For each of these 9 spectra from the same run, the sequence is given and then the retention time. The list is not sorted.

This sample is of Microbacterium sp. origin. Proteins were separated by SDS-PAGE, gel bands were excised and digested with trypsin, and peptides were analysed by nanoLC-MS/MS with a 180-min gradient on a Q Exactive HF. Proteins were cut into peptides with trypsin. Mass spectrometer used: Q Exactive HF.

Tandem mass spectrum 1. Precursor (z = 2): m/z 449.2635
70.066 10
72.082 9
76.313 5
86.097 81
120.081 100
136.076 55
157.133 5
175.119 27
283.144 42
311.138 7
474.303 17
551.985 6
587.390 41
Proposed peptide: FYISVIR (fairly high)
Identified fragments: y1 175.12, y4 474.30, y5 587.39, b2 311.14, a2 283.14, imm V 72.08, imm L/I 86.10, imm F 120.08, imm Y 136.08
Recorded at 63.6 min

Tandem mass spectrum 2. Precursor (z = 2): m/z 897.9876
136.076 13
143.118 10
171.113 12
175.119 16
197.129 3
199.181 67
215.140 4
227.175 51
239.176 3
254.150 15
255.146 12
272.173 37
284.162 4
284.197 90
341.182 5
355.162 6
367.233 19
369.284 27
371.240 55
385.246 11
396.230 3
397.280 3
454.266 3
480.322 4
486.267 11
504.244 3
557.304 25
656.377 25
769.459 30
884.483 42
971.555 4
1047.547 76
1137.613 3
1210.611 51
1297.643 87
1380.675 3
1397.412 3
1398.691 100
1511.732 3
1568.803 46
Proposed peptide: ILGLTSYYDIVADVPR (high)
Identified fragments: y1 175.12, y2 272.17, y3 371.24, y4 486.27, y5 557.30, y6 656.38, y7 769.46, y8 884.48, y9 1047.55, y10 1210.61, y11 1297.64, y12 1398.69, y14 1568.80, b2 227.18, b3 284.20, b4 397.28, y2-NH3 255.15, y12-H2O 1380.68, b5-H2O 480.32, a2 199.18, a4 369.28, internal LG-CO 143.12, internal LG 171.11, internal VP 197.13, internal LT 215.14, internal LGLT 385.25, imm Y 136.08
Recorded at 107.3 min

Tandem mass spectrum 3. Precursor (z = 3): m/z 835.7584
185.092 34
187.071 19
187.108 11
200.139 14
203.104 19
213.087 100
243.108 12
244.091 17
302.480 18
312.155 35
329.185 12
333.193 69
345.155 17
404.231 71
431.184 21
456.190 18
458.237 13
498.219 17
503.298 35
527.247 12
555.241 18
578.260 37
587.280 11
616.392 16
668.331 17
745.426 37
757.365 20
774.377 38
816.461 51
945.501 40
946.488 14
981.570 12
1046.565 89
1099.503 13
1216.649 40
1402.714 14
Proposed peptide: STQNFTLPDVGEGLTEAEIVAWK (high)
Identified fragments: y2 333.19, y3 404.23, y4 503.30, y5 616.39, y6 745.43, y7 816.46, y8 945.50, y9 1046.57, y11 1216.65, y13 1402.71, b4 431.18, b5 578.26, b7-H2O 774.38, internal PD-CO 185.09, internal GE 187.07, internal PD 213.09, internal QN 243.11, internal GEG 244.09, internal PDV 312.16, internal PDVGE 498.22, internal PDVGEG 555.24
Recorded at 111.1 min

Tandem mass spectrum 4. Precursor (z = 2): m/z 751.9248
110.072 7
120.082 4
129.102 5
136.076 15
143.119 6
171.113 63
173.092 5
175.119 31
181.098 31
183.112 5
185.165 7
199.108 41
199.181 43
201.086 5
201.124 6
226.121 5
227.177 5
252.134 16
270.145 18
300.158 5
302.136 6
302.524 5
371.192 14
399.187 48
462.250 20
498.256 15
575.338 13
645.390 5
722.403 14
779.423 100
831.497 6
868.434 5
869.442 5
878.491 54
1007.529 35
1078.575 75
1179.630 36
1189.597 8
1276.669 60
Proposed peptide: LLPTAEVGFLGMVR (high)
Identified fragments: y1 175.12, y4 462.25, y5 575.34, y6 722.40, y7 779.42, y8 878.49, y9 1007.53, y10 1078.58, y11 1179.63, y12 1276.67, b2 227.18, a2 199.18, internal LG-CO 143.12, internal LG 171.11, internal TA 173.09, internal PT-H2O 181.10, internal PT 199.11, internal AE 201.09, internal PTA-H2O 252.13, internal PTA 270.15, internal AEV 300.16, internal TAE 302.14, internal PTAE 399.19, internal PTAEV 498.26, imm F 120.08
Recorded at 96.8 min

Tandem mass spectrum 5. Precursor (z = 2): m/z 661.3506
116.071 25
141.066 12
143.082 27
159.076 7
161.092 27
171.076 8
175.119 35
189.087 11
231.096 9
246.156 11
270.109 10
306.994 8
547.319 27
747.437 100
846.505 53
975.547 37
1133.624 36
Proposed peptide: STGTEVSISTLAR (high)
Identified fragments: y1 175.12, y2 246.16, y5 547.32, y7 747.44, y8 846.51, y9 975.55, y11 1133.62, b2 189.09, b2-H2O 171.08, a2 161.09, internal TG-H2O 141.07, internal TG 159.08, internal TE 231.10
Recorded at 45.5 min

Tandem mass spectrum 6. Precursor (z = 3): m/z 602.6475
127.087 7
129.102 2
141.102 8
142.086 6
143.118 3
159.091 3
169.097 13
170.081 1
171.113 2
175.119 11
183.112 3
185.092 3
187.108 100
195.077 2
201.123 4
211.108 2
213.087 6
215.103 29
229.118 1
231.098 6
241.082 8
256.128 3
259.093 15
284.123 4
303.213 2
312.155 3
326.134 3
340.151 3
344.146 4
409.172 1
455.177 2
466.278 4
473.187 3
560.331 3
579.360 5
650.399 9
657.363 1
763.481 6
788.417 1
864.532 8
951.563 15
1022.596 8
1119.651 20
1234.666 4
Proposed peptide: DVEEVDPASTLALYKR (high)
Identified fragments: y1 175.12, y2 303.21, y3 466.28, y4 579.36, y5 650.40, y6 763.48, y7 864.53, y8 951.56, y9 1022.60, y10 1119.65, y10^2 560.33, y11 1234.67, b2 215.10, b3 344.15, b4 473.19, b3-H2O 326.13, b4-H2O 455.18, a2 187.11, internal PA-CO 141.10, internal PA 169.10, internal DP-CO 185.09, internal VE-CO 201.12, internal VE-H2O 211.11, internal DP 213.09, internal VE 229.12, internal EE-CO 231.10, internal EE-H2O 241.08, internal PAS 256.13, internal EE 259.09, internal DPA 284.12, internal VDP 312.16
Recorded at 66.4 min

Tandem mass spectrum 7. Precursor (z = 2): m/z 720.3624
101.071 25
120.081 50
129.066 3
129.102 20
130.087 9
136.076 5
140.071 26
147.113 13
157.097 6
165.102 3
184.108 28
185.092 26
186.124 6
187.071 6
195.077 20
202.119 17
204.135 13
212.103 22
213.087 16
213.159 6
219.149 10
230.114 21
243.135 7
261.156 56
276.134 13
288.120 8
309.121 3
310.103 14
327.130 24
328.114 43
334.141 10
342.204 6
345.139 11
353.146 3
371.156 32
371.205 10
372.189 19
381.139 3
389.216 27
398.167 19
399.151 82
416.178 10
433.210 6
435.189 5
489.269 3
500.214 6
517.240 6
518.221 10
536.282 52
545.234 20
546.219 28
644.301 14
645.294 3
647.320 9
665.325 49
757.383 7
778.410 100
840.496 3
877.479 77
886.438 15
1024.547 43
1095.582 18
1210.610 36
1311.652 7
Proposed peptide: QTDAFVLEFQGGK (high)
Identified fragments: y1 147.11, y2 204.14, y3 261.16, y4 389.22, y5 536.28, y6 665.33, y7 778.41, y8 877.48, y9 1024.55, y10 1095.58, y11 1210.61, y12 1311.65, b2 230.11, b3 345.14, b4 416.18, y1-H2O 129.10, y1-NH3 130.09, y2-H2O 186.12, y4-H2O 371.21, y4-NH3 372.19, y6-H2O 647.32, b2-H2O 212.10, b2-NH3 213.09, b3-H2O 327.13, b3-NH3 328.11, b4-H2O 398.17, b4-NH3 399.15, b5-H2O 545.23, b5-NH3 546.22, b6-H2O 644.30, b6-NH3 645.29, b7-H2O 757.38, b8-H2O 886.44, a1 101.07, a2 202.12, internal DA 187.07, internal VL 213.16, internal LE 243.14, internal FQ 276.13, internal TDA 288.12, internal DAF 334.14, internal VLE 342.20, internal DAFV 433.21, internal TDAF 435.19, internal FVLE 489.27, imm F 120.08
Recorded at 71.3 min

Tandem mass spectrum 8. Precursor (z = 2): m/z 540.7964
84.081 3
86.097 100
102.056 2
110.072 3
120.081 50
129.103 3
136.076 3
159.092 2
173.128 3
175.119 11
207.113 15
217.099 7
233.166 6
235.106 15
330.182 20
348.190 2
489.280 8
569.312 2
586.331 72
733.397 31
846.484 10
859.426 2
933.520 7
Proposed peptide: FSIFPGSGLR (high)
Identified fragments: y1 175.12, y5 489.28, y6 586.33, y7 733.40, y8 846.48, y9 933.52, b2 235.11, b3 348.19, y6-NH3 569.31, b2-H2O 217.10, b3-H2O 330.18, a2 207.11, imm L/I 86.10, imm F 120.08
Recorded at 76.5 min

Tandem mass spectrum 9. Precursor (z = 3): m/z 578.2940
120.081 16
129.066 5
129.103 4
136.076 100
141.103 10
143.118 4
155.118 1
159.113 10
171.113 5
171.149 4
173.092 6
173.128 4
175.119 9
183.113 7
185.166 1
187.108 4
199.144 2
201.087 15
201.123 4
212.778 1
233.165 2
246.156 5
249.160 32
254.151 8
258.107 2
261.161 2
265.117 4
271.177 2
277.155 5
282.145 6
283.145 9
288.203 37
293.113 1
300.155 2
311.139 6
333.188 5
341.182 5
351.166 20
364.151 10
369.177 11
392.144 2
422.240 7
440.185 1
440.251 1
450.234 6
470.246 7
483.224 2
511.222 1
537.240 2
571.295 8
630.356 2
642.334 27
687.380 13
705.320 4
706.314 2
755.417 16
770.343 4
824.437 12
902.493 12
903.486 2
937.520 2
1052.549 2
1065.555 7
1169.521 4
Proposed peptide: YLGAEFDIHGGGLDLR (high)
Identified fragments: y1 175.12, y2 288.20, y6 630.36, y7 687.38, y8 824.44, y9 937.52, y10 1052.55, b2 277.16, y2-NH3 271.18, a2 249.16, internal GA 129.07, internal LG-CO 143.12, internal LG 171.11, internal AE-CO 173.09, internal AE 201.09, internal GAE 258.11, internal EFD 392.14, imm F 120.08, imm Y 136.08
Recorded at 74.9 min